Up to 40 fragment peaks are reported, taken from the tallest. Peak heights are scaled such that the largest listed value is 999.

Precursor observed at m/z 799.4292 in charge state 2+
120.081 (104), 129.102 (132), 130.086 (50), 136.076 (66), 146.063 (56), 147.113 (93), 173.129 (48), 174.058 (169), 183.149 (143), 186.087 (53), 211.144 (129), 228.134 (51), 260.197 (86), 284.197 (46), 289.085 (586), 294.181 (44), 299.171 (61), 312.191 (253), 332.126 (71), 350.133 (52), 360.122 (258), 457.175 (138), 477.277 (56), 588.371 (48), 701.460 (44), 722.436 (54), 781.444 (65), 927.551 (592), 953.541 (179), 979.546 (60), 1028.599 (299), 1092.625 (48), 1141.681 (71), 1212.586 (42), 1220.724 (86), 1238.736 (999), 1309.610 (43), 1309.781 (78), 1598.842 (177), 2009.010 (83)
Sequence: (+42.01)-MDAPLTPELKAELK 0.99
Mass error: +0.3 ppm; Bond coverage: 10 of 13; Protein: Fructose-bisphosphate aldolase (NEMVEDRAFT_v1g244812, A7SF13); Position in protein: 1-14; Protein's organism: Nematostella vectensis
Identified fragments:
120.081 104 n/a
129.102 132 y1-H2O
130.086 50 y1-NH3
136.076 66 n/a
146.063 56 a1
147.113 93 y1
173.129 48 n/a
174.058 169 b1
183.149 143 int PL-CO
186.087 53 n/a
211.144 129 int PL
228.134 51 n/a
260.197 86 y2
284.197 46 n/a
289.085 586 b2
294.181 44 int PLT-H2O
299.171 61 n/a
312.191 253 int PLT
332.126 71 a3
350.133 52 n/a
360.122 258 b3
457.175 138 b4
477.277 56 n/a
588.371 48 y5
701.460 44 y6
722.436 54 n/a
781.444 65 n/a
927.551 592 y8
953.541 179 n/a
979.546 60 n/a
1028.599 299 y9
1092.625 48 n/a
1141.681 71 y10
1212.586 42 n/a
1220.724 86 y11-H2O
1238.736 999 y11
1309.610 43 n/a
1309.781 78 y12
1598.842 177 n/a
2009.010 83 n/a

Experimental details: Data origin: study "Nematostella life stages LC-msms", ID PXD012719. The sample analysed here came from Nematostella vectensis. Proteolysis: trypsin. Acquired on Q Exactive. Where isotope peaks gave a fragment's charge, it was converted to its singly charged m/z.